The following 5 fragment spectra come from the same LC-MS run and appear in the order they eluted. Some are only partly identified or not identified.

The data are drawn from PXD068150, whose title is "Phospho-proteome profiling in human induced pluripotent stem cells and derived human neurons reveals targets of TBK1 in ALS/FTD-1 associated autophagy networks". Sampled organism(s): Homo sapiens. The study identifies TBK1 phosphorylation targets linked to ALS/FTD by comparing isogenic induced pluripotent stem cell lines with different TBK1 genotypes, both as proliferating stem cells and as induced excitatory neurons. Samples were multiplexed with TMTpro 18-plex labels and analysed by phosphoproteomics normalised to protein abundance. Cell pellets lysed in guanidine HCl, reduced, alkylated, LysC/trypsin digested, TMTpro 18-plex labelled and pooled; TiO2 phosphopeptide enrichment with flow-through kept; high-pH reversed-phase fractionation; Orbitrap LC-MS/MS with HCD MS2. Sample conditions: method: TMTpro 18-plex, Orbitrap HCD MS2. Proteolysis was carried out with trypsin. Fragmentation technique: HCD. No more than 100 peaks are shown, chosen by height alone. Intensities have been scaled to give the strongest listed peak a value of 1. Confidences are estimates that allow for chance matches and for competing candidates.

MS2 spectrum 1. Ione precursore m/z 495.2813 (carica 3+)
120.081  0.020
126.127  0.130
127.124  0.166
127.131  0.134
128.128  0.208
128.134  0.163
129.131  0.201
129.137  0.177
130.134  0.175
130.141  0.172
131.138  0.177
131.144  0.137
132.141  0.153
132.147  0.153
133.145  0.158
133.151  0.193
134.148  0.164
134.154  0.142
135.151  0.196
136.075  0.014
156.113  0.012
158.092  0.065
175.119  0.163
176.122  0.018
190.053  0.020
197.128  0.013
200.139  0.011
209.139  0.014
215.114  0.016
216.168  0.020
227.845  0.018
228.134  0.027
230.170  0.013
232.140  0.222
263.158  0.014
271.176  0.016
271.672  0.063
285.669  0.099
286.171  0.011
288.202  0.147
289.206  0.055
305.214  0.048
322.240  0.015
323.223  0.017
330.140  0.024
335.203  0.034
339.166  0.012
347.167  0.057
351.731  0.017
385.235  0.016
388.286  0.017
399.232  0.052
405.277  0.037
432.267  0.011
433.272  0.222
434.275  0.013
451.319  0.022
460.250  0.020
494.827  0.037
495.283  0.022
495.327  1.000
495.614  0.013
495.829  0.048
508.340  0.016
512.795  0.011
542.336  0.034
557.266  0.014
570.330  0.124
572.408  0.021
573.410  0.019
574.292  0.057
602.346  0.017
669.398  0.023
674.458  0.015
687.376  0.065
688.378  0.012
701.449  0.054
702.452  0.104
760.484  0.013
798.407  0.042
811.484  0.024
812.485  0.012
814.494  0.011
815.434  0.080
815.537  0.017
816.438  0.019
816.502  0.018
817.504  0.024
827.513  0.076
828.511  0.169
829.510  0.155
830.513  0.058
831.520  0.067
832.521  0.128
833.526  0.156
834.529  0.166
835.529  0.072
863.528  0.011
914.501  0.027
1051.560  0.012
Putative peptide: (+304.21)-QHVQINLN(+0.98)GR, probability 0.99
Protein: RNA N(6)-adenosine-methyltransferase METTL16 (METTL16, Q86W50) | Residues the ladder does not order: none
What each peak is:
mz,ion
175.119,y1+ +R
232.140,y2+ +G
347.167,y3+ +N(+0.98)
460.250,y4+ +L
574.292,y5+ +N
687.376,y6+ +I
815.434,y7+ +Q
914.501,y8+ +V
1051.560,y9+ +H
433.272,b1+ +(+304.21)-Q
570.330,b2+ +H
285.669,b2++
669.398,b3+ +V
335.203,b3++
399.232,b4++ +Q
512.795,b6++ +IN
158.092,y1-NH3+
215.114,y2-NH3+
330.140,y3-NH3+
557.266,y5-NH3+
798.407,y7-NH3+
405.277,a1+
542.336,a2+
495.283,prec+++
200.139,internal-VQ-CO
228.134,internal-VQ
305.214,intact tag
126.127,reporter
127.124,reporter
127.131,reporter
128.128,reporter
128.134,reporter
129.131,reporter
129.137,reporter
130.134,reporter
130.141,reporter
131.138,reporter
131.144,reporter
132.141,reporter
132.147,reporter
133.145,reporter
133.151,reporter
134.148,reporter
134.154,reporter
135.151,reporter
176.122,y1+ isotope
286.171,b2++ isotope
434.275,b1+ isotope
495.614,prec+++ isotope
688.378,y6+ isotope
816.438,y7+ isotope

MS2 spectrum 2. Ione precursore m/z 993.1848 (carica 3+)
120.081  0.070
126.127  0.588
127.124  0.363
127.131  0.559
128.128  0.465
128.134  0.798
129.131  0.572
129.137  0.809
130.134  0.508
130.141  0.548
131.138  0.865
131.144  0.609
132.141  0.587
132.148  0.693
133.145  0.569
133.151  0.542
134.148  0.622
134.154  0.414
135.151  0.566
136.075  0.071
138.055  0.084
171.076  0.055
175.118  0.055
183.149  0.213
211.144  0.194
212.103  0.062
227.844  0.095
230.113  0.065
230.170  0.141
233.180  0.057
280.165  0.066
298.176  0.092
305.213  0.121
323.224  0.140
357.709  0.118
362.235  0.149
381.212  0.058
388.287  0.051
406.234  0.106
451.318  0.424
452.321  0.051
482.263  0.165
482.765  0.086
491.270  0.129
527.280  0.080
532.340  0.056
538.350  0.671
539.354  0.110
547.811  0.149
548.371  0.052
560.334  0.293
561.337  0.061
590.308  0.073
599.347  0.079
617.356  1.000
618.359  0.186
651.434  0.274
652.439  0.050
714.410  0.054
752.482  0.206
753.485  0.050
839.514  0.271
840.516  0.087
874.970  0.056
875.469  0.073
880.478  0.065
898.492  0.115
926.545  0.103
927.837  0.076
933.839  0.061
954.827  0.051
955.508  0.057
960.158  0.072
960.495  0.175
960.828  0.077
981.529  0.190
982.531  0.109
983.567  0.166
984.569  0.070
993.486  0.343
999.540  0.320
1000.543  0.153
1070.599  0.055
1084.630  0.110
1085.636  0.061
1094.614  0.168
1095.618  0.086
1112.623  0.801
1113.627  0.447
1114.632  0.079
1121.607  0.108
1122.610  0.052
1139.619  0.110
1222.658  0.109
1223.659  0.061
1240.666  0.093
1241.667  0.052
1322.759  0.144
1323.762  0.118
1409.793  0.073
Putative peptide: (+304.21)-GPTGPPSTLPLSTQTS(+79.97)SGSSTLSK(+304.21) at M+1, probability 0.80 or (+304.21)-GPTGPPSTLPLSTQTSS(+79.97)GSSTLSK(+304.21) at M+1, probability 0.15
Protein: Arf-GAP with SH3 domain, ANK repeat and PH domain-containing protein 1 (ASAP1, Q9ULH1)
What each peak is under the best match:
mz,ion
451.318,y1+ +K(+304.21)
538.350,y2+ +S
651.434,y3+ +L
752.482,y4+ +T
839.514,y5+ +S
926.545,y6+ +S
983.567,y7+ +G
1070.599,y8+ +S
362.235,b1+ +(+304.21)-G
560.334,b3+ +PT
617.356,b4+ +G
714.410,b5+ +P
898.492,b7+ +PS
999.540,b8+ +T
1112.623,b9+ +L
1322.759,b11+ +PL
1409.793,b12+ +S
1139.619,y9-H3PO4+
1240.666,y10-H3PO4+
599.347,b4-H2O+
880.478,b7-H2O+
981.529,b8-H2O+
1094.614,b9-H2O+
532.340,a3+
1084.630,a9+
183.149,internal-LP-CO
211.144,internal-LP
212.103,internal-TQ-H2O
230.113,internal-TQ
280.165,internal-PLS-H2O
298.176,internal-PLS
527.280,internal-PLSTQ
305.213,intact tag
126.127,reporter
127.124,reporter
127.131,reporter
128.128,reporter
128.134,reporter
129.131,reporter
129.137,reporter
130.134,reporter
130.141,reporter
131.138,reporter
131.144,reporter
132.141,reporter
132.148,reporter
133.145,reporter
133.151,reporter
134.148,reporter
134.154,reporter
135.151,reporter
452.321,y1+ isotope
539.354,y2+ isotope
561.337,b3+ isotope
618.359,b4+ isotope
652.439,y3+ isotope
753.485,y4+ isotope
840.516,y5+ isotope
982.531,b8-H2O+ isotope
984.569,y7+ isotope
1000.543,b8+ isotope
1085.636,a9+ isotope
1095.618,b9-H2O+ isotope
1113.627,b9+ isotope
1114.632,b9+ 2nd isotope
1241.667,y10-H3PO4+ isotope
1323.762,b11+ isotope

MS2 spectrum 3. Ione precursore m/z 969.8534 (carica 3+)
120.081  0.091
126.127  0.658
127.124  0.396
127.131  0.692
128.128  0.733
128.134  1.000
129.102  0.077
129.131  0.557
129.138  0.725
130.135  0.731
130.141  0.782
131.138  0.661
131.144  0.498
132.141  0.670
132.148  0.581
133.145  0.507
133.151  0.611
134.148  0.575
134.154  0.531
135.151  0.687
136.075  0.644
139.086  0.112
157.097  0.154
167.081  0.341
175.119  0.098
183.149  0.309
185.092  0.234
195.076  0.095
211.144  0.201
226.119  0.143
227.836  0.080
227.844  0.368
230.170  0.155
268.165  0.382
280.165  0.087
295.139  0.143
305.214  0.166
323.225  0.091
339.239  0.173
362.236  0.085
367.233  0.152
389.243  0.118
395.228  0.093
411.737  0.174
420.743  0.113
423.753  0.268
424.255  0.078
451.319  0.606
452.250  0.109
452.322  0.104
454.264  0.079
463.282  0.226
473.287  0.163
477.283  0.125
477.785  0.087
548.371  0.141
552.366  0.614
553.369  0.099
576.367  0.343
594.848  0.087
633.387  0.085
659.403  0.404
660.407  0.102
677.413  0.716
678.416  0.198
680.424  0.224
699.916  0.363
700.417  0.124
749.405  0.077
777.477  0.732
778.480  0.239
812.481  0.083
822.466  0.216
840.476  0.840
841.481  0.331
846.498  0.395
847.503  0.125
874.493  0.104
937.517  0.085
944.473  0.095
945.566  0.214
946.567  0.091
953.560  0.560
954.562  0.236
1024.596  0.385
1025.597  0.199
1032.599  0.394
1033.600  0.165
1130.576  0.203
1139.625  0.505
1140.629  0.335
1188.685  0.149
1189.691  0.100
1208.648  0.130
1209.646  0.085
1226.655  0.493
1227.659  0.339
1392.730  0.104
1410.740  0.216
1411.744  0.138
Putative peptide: (+304.21)-GTLTYLADSPSPLGVSVS(+79.97)PQTK(+304.21) at M+1, probability 0.99
Protein: Nascent polypeptide-associated complex subunit alpha, muscle-specific form (NACA, E9PAV3) | Residues the ladder does not order: P10-S11, P12-V15, S16-V17
What each peak is:
mz,ion
451.319,y1+ +K(+304.21)
552.366,y2+ +T
680.424,y3+ +Q
777.477,y4+ +P
389.243,y4++
944.473,y5+ +S(+79.97)
1130.576,y7+ +SV
362.236,b1+ +(+304.21)-G
463.282,b2+ +T
576.367,b3+ +L
677.413,b4+ +T
840.476,b5+ +Y
953.560,b6+ +L
1024.596,b7+ +A
1139.625,b8+ +D
1226.655,b9+ +S
1410.740,b11+ +PS
846.498,y5-H3PO4+
423.753,y5-H3PO4++
945.566,y6-H3PO4+
473.287,y6-H3PO4++
1032.599,y7-H3PO4+
1188.685,y9-H3PO4+
594.848,y9-H3PO4++
699.916,y11-H3PO4++
659.403,b4-H2O+
822.466,b5-H2O+
1208.648,b9-H2O+
1392.730,b11-H2O+
548.371,a3+
812.481,a5+
129.102,internal-GV-CO
157.097,internal-GV
167.081,internal-SP-H2O
183.149,internal-PL-CO
185.092,internal-SP
211.144,internal-PL
226.119,internal-PQ
268.165,internal-PLG
367.233,internal-PLGV
395.228,internal-PSPL
452.250,internal-PSPLG
454.264,internal-PLGVS
136.075,immonium Y
305.214,intact tag
126.127,reporter
127.124,reporter
127.131,reporter
128.128,reporter
128.134,reporter
129.131,reporter
129.138,reporter
130.135,reporter
130.141,reporter
131.138,reporter
131.144,reporter
132.141,reporter
132.148,reporter
133.145,reporter
133.151,reporter
134.148,reporter
134.154,reporter
135.151,reporter
424.255,y5-H3PO4++ isotope
452.322,y1+ isotope
553.369,y2+ isotope
660.407,b4-H2O+ isotope
678.416,b4+ isotope
700.417,y11-H3PO4++ isotope
778.480,y4+ isotope
841.481,b5+ isotope
847.503,y5-H3PO4+ isotope
946.567,y6-H3PO4+ isotope
954.562,b6+ isotope
1025.597,b7+ isotope
1033.600,y7-H3PO4+ isotope
1140.629,b8+ isotope
1189.691,y9-H3PO4+ isotope
1209.646,b9-H2O+ isotope
1227.659,b9+ isotope
1411.744,b11+ isotope

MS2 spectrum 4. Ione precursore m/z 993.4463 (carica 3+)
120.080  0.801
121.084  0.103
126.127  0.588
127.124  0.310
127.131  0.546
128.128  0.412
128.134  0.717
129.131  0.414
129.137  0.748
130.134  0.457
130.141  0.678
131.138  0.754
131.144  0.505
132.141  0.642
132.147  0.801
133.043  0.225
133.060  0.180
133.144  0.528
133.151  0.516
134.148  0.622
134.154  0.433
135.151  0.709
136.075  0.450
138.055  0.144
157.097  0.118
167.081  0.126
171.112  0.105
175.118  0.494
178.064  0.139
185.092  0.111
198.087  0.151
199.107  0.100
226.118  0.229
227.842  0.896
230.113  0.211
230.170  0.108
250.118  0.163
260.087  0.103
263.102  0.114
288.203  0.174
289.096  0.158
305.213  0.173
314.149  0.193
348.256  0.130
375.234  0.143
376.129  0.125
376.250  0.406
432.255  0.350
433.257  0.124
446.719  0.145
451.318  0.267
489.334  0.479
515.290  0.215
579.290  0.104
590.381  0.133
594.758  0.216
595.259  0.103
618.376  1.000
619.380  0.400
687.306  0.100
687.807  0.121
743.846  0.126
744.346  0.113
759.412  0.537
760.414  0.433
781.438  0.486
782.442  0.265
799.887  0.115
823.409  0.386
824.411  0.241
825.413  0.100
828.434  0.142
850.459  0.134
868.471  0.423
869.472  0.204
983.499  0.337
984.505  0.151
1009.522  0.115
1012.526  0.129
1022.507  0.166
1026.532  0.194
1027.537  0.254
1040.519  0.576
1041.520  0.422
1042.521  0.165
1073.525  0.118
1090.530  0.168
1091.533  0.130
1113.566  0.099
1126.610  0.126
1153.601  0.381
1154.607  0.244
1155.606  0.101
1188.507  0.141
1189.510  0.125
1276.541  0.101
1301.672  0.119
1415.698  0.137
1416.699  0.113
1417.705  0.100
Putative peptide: (+304.21)-ALEYSN(+0.98)GIFDC(+57.02)QSPTS(+79.97)PFM(+15.99)GSLR, probability 0.90
Protein: Liprin-beta-1 (PPFIBP1, Q86W92) | Residues the ladder does not order: F9-D10, C11-S13, P14-S16, P17-F18
What each peak is:
mz,ion
175.118,y1+ +R
288.203,y2+ +L
375.234,y3+ +S
432.255,y4+ +G
579.290,y5+ +M(+15.99)
823.409,y7+ +PF
1188.507,y10+ +PTS(+79.97)
594.758,y10++
376.250,b1+ +(+304.21)-A
489.334,b2+ +L
618.376,b3+ +E
781.438,b4+ +Y
868.471,b5+ +S
983.499,b6+ +N(+0.98)
1040.519,b7+ +G
1153.601,b8+ +I
1415.698,b10+ +FD
515.290,y5-CH4SO+
759.412,y7-CH4SO+
446.719,y8-H3PO4++
1090.530,y10-H3PO4+
850.459,b5-H2O+
1022.507,b7-H2O+
348.256,a1+
590.381,a3+
1012.526,a7+
157.097,internal-SP-CO
167.081,internal-SP-H2O
171.112,internal-GI
185.092,internal-SP
199.107,internal-PT
260.087,internal-SN(+0.98)G
263.102,internal-FD
289.096,internal-C(+57.02)Q
376.129,internal-C(+57.02)QS
120.080,immonium F
133.043,immonium C(cam)
136.075,immonium Y
305.213,intact tag
126.127,reporter
127.124,reporter
127.131,reporter
128.128,reporter
128.134,reporter
129.131,reporter
129.137,reporter
130.134,reporter
130.141,reporter
131.138,reporter
131.144,reporter
132.141,reporter
132.147,reporter
133.144,reporter
133.151,reporter
134.148,reporter
134.154,reporter
135.151,reporter
121.084,immonium F isotope
433.257,y4+ isotope
595.259,y10++ isotope
619.380,b3+ isotope
760.414,y7-CH4SO+ isotope
782.442,b4+ isotope
824.411,y7+ isotope
825.413,y7+ 2nd isotope
869.472,b5+ isotope
984.505,b6+ isotope
1041.520,b7+ isotope
1042.521,b7+ 2nd isotope
1091.533,y10-H3PO4+ isotope
1154.607,b8+ isotope
1155.606,b8+ 2nd isotope
1189.510,y10+ isotope
1416.699,b10+ isotope
1417.705,b10+ 2nd isotope

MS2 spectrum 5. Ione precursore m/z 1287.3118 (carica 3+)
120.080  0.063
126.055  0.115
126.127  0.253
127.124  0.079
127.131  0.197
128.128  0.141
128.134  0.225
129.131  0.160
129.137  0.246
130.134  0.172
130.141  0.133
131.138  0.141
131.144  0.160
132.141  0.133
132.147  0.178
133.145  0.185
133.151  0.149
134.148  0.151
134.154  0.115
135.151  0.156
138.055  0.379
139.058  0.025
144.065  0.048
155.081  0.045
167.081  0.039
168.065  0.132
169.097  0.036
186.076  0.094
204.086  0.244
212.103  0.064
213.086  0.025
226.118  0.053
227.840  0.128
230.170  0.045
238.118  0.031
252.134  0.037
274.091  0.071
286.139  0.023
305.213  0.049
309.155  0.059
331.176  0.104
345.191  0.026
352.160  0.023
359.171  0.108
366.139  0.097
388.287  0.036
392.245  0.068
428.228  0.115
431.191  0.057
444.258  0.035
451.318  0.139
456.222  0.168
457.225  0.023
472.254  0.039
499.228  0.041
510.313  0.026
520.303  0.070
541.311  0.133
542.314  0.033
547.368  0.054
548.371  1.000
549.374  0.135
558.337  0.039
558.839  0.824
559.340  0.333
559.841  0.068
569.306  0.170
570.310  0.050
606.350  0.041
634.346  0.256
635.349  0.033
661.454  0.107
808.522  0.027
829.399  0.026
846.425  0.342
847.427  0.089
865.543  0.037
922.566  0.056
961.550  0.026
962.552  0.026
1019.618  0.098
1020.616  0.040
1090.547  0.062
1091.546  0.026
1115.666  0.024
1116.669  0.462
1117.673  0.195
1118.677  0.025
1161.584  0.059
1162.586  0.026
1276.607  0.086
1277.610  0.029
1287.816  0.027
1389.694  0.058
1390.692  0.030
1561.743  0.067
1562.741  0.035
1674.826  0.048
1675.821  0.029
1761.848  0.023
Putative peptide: (+304.21)-SQNPDPFADLGDLSSGLQGS(+79.97)PAGFPPGGFIPK(+304.21) at M+1, probability 0.95
Protein: Cyclin-G-associated kinase (GAK, O14976) | Residues the ladder does not order: P4-D5, P6-F7, G11-D12, S15-F24
What each peak is:
mz,ion
451.318,y1+ +K(+304.21)
548.371,y2+ +P
661.454,y3+ +I
808.522,y4+ +F
865.543,y5+ +G
922.566,y6+ +G
1019.618,y7+ +P
510.313,y7++
1116.669,y8+ +P
558.839,y8++
392.245,b1+ +(+304.21)-S
520.303,b2+ +Q
634.346,b3+ +N
846.425,b5+ +PD
1090.547,b7+ +PF
1161.584,b8+ +A
1276.607,b9+ +D
1389.694,b10+ +L
1561.743,b12+ +GD
1674.826,b13+ +L
1761.848,b14+ +S
829.399,b5-NH3+
606.350,a3+
155.081,internal-PG
169.097,internal-PA
212.103,internal-NP
213.086,internal-PD
226.118,internal-PAG
252.134,internal-PPG
286.139,internal-DLG
309.155,internal-PPGG
359.171,internal-PGGF
431.191,internal-DPFA
456.222,internal-PPGGF
472.254,internal-PGGFI
569.306,internal-PPGGFI
120.080,immonium F
305.213,intact tag
126.127,reporter
127.124,reporter
127.131,reporter
128.128,reporter
128.134,reporter
129.131,reporter
129.137,reporter
130.134,reporter
130.141,reporter
131.138,reporter
131.144,reporter
132.141,reporter
132.147,reporter
133.145,reporter
133.151,reporter
134.148,reporter
134.154,reporter
135.151,reporter
457.225,internal-PPGGF isotope
549.374,y2+ isotope
559.340,y8++ isotope
559.841,y8++ 2nd isotope
570.310,internal-PPGGFI isotope
635.349,b3+ isotope
847.427,b5+ isotope
1020.616,y7+ isotope
1091.546,b7+ isotope
1117.673,y8+ isotope
1118.677,y8+ 2nd isotope
1162.586,b8+ isotope
1277.610,b9+ isotope
1390.692,b10+ isotope
1562.741,b12+ isotope
1675.821,b13+ isotope